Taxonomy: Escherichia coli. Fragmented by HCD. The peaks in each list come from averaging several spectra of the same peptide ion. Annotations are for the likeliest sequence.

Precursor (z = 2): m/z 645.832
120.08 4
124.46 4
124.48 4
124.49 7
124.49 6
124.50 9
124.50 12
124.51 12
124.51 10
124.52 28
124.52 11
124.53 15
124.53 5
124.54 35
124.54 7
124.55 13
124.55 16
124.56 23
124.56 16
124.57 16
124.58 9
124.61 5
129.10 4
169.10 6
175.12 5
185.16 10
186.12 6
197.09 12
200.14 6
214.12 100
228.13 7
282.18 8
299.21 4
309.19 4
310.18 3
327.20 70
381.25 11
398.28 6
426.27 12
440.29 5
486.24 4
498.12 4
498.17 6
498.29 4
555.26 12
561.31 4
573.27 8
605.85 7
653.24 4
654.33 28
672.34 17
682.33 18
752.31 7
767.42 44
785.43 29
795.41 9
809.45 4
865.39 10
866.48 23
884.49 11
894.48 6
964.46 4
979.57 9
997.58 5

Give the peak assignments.
- 175.12: y1 +R
- 653.24: y5
- 752.31: y6 +V
- 865.39: y7 +I
- 964.46: y8 +V
- 214.12: b2 +VN
- 327.20: b3 +L
- 426.27: b4 +V
- 197.09: b2-NH3
- 309.19: b3-H2O
- 310.18: b3-NH3
- 186.12: a2
- 299.21: a3
- 398.28: a4
- 440.29: int(NLVI)

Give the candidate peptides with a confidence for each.
VNLVIVSH[Phospho]SSR 99%